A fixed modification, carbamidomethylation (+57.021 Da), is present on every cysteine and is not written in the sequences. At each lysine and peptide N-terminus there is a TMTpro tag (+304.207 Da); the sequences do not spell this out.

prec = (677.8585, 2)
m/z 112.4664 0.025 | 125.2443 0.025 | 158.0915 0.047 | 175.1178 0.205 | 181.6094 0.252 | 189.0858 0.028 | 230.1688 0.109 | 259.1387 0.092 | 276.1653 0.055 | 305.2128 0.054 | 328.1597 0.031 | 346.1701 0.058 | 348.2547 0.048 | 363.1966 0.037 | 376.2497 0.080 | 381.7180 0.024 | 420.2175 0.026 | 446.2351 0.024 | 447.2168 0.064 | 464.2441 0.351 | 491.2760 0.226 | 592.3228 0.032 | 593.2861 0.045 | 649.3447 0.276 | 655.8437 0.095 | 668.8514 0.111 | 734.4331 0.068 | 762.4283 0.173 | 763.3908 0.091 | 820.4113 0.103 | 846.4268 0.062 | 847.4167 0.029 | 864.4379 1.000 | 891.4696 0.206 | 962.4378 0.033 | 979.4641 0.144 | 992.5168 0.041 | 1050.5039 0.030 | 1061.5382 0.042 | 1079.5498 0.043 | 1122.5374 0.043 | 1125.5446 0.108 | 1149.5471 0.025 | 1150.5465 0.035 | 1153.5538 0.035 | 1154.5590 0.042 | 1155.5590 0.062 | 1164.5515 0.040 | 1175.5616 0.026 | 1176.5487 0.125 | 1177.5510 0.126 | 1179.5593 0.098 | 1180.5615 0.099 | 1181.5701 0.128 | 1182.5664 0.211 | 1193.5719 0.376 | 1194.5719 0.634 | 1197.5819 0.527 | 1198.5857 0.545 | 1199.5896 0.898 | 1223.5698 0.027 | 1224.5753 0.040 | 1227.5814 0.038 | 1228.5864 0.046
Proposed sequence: ADTGLETSTR
Confidence: confident
Mods: only the fixed ones; Theoretical neutral mass: 1353.7061 Da; Mass error: -2.7 ppm; Intensity explained: 43%; Stretches of unproven order: none
Ion assignments: 158.0915 y1-NH3+, 175.1178 y1+, 189.0858 internal-TS, 259.1387 y2-NH3+, 276.1653 y2+, 305.2128 whole tag, 346.1701 y3-NH3+, 348.2547 a1+, 363.1966 y3+, 376.2497 b1+, 446.2351 y4-H2O+, 447.2168 y4-NH3+, 464.2441 y4+, 491.2760 b2+, 592.3228 b3+, 593.2861 y5+, 649.3447 b4+, 668.8514 prec-H2O++, 734.4331 a5+, 762.4283 b5+, 763.3908 y7+, 846.4268 y8-H2O+, 847.4167 y8-NH3+, 864.4379 y8+, 891.4696 b6+, 962.4378 y9-NH3+, 979.4641 y9+, 992.5168 b7+, 1061.5382 b8-H2O+, 1079.5498 b8+

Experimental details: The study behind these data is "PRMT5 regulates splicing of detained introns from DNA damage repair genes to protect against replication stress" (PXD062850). Sample: Homo sapiens. Sample details: material: Merkel cell carcinoma cells. Protease for the digest: trypsin. These are HCD spectra acquired on Orbitrap Eclipse.